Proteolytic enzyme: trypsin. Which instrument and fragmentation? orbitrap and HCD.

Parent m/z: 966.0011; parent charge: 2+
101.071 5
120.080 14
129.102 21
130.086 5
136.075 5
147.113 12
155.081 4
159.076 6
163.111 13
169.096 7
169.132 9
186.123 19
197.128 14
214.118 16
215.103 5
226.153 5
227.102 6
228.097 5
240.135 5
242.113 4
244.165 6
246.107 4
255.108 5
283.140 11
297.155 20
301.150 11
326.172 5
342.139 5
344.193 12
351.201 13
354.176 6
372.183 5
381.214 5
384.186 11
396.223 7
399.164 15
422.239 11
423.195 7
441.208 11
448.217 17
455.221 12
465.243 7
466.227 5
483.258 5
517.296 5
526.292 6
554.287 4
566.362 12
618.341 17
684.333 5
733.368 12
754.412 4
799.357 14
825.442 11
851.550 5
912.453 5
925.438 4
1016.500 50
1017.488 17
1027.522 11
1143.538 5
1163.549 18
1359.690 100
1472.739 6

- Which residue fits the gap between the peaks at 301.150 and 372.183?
  Difference 71.033, in line with alanine (A) (residue mass 71.037).

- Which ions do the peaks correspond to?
  imm(F) at 120.080; y1-H2O at 129.102; y1-NH3 at 130.086; y1 at 147.113; SA internal at 159.076; PV-CO internal at 169.132; a3 at 186.123; PV internal at 197.128; b3 at 214.118; SAS-H2O internal at 228.097; SAS internal at 246.107; b4-H2O at 283.140; b4 at 301.150; a5 at 344.193; b5-H2O at 354.176; b5 at 372.183; PWD internal at 399.164; b6-H2O at 441.208; y5 at 517.296; b7-H2O at 554.287; y6 at 618.341; PWDTLA internal at 684.333; y7 at 733.368; y9 at 1016.500; y12 at 1359.690

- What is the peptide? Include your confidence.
  GGVSASLPVFPWDTLADAK
Chance of being right: 0.99
Lower-ranked matches: -

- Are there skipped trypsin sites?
  The peptide contains none.

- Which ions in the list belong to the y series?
  y1, y5, y6, y7, y9 and y12.

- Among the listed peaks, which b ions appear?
  b3, b4 and b5.